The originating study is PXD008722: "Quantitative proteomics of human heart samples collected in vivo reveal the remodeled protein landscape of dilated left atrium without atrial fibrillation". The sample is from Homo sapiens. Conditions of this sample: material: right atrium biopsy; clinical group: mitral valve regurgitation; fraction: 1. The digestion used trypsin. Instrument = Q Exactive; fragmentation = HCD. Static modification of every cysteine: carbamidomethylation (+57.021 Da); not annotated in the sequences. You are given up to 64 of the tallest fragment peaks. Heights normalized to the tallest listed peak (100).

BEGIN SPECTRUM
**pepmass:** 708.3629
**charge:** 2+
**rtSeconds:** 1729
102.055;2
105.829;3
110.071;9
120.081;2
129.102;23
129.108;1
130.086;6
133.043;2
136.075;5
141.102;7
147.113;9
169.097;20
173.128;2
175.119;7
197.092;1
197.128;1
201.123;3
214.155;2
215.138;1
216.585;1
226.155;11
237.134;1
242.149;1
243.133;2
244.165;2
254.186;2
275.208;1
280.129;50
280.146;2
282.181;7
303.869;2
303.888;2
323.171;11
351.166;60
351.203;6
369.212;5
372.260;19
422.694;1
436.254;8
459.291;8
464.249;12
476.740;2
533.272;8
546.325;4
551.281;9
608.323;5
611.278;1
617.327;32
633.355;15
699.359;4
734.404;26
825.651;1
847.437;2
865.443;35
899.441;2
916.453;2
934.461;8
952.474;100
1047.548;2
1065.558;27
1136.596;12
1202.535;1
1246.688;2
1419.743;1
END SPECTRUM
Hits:
* (pyro)-QAPALSMTSSSPKK	confident
Elemental formula: C60H102N16O21S | Monoisotopic mass: 1414.7126 Da | Precursor error: -1.0 ppm | Matched intensity: 89% | Protein match: Nascent polypeptide-associated complex subunit alpha, muscle-specific form (NACA, E9PAV3) | Residues: 907-920 | Organism: Homo sapiens
Peaks accounted for: 129.102 y1-H2O, 130.086 y1-NH3, 141.102 internal AP-CO, 147.113 y1, 169.097 internal AP, 173.128 internal LS-CO, 201.123 internal LS, 226.155 internal PK, 275.208 y2, 280.129 b3, 282.181 internal PAL, 323.171 a4, 351.166 b4, 369.212 internal PALS, 372.260 y3, 436.254 a5, 459.291 y4, 464.249 b5, 476.740 y9^2, 533.272 b6-H2O, 546.325 y5, 551.281 b6, 608.323 y12-H2O^2, 617.327 y12^2, 633.355 y6, 699.359 precursor-H2O^2, 734.404 y7, 847.437 y8-H2O, 865.443 y8, 934.461 y9-H2O, 952.474 y9, 1047.548 y10-H2O, 1065.558 y10, 1136.596 y11